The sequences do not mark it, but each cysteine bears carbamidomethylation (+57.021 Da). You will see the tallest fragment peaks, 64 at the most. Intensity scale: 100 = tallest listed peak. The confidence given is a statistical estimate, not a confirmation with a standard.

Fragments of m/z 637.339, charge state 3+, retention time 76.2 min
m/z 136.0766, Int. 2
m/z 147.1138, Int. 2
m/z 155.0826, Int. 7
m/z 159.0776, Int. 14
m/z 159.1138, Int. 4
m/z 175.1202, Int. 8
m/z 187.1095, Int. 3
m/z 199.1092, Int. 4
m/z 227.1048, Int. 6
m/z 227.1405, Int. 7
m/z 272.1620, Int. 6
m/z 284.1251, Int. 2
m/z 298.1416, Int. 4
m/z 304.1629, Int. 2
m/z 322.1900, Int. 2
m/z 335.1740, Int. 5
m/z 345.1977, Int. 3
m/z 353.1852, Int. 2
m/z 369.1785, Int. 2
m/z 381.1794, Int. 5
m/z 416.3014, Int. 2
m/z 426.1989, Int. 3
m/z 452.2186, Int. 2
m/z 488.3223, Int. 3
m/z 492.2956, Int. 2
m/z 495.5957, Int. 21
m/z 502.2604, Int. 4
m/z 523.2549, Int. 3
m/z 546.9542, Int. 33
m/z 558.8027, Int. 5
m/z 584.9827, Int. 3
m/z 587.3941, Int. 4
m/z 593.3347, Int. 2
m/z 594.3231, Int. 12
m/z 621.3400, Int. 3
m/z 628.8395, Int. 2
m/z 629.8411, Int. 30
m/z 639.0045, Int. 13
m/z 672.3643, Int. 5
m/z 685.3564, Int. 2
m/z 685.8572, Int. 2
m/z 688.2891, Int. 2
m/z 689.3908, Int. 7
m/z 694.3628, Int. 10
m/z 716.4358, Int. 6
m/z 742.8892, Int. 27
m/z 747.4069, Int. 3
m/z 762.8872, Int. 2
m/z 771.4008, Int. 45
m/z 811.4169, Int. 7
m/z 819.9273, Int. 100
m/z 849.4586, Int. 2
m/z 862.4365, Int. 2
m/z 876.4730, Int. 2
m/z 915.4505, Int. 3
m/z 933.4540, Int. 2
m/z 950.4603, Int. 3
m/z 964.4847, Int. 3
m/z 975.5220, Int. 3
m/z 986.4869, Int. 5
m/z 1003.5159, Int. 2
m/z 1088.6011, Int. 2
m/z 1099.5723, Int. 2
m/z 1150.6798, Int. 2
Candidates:
1. SALPGPEAAIANEPNRFR [99%]
Bonds covered: 12 of 17 | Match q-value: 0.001 | Protein: Cuticular protein, putative (IscW_ISCW024407, B7PPI1) | Residues: 90-107 | Measured neutral mass: 1908.995 Da
Ions assigned:
175.1202: y1
322.1900: y2
689.3908: y5
345.1977: y5^2
1003.5159: y8
502.2604: y8^2
558.8027: y9^2
594.3231: y10^2
629.8411: y11^2
694.3628: y12^2
742.8892: y13^2
771.4008: y14^2
819.9273: y15^2
546.9542: y15^3
876.4730: y16^2
159.0776: b2
272.1620: b3
672.3643: y5-NH3
915.4505: y7-NH3
986.4869: y8-NH3
1099.5723: y9-NH3
685.3564: y12-H2O^2
762.8872: y14-NH3^2
811.4169: y15-NH3^2
155.0826: int(PG)
199.1092: int(PE-CO)
227.1048: int(PE)
284.1251: int(GPE)
298.1416: int(PEA)
369.1785: int(PEAA)
381.1794: int(PGPE)
452.2186: int(PGPEA)
523.2549: int(PGPEAA)
685.8572: y12-H2O^2 13C

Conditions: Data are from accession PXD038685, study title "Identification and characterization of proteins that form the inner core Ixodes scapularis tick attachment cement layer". Species listed for the study: Ixodes scapularis and Oryctolagus cuniculus. Experimental condition: extract: urea protein extract, trypsin digest. The digestion used trypsin. The mass spectrometer was Q Exactive HF.